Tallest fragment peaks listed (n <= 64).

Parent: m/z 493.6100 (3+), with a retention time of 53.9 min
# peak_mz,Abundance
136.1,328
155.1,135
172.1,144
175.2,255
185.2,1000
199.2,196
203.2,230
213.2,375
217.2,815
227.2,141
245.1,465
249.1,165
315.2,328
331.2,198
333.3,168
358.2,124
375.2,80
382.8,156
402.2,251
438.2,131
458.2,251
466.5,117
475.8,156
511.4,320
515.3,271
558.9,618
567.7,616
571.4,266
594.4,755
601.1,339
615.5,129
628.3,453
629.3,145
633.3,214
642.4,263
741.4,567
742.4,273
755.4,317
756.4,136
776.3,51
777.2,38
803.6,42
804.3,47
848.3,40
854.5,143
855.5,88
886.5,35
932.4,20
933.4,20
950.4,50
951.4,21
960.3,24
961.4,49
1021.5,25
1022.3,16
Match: DVKDAFQKLVSTK
Est. probability: 95%
Modified residues: none
Formula: C66H111N17O21
Explained intensity: 15%
Bonds covered: 7 of 12
Species: Mus musculus
Residues the ladder does not order: D1-V2, L9-K13
Assignments: 315.2 [a3], 511.4 [y9(2+)], 402.2 [y7(2+)], 458.2 [b4], 633.3 [y11(2+)], 475.8 [y8(2+)], 172.1 [b3(2+)], 950.4 [y8], 804.3 [b7], 803.6 [y7], 1021.5 [y9], 951.4 [y8 M+1], 932.4 [b8], 1022.3 [y9 M+1]

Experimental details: Origin (species): Mus musculus. Sample details: strain: Swiss; material: embryonic cerebral cortex lysate; time: embryonic day 13.5; extract: Strep-Tactin pull-down, on-bead tryptic digest. The digesting enzyme was trypsin. MS/MS on Orbitrap Fusion, fragmentation by HCD. Fragment tolerance: 0.5 m/z.